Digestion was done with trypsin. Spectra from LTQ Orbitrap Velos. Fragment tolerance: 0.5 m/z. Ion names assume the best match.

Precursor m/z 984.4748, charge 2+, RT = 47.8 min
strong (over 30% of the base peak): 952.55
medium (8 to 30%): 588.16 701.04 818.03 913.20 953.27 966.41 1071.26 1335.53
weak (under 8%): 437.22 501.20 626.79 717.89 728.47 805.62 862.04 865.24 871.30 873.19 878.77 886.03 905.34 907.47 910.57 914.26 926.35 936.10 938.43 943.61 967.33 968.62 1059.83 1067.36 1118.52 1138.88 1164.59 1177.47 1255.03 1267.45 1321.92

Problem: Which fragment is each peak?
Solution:
* 501.20 = y4
* 588.16 = y5 +S
* 966.41 = y8 +QHI
* 1067.36 = y9 +T
* 1335.53 = y11 +HM
* 717.89 = y12++ +V
* 818.03 = y14++ +SI
* 1267.45 = b11
* 967.33 = y8 13C

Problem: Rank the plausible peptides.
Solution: AM[Oxidation]DSIVHMTQHISPTQR (99%)

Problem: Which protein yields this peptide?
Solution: Acetyl-CoA carboxylase 1 (Acaca, Q5SWU9), residues 2314 to 2330.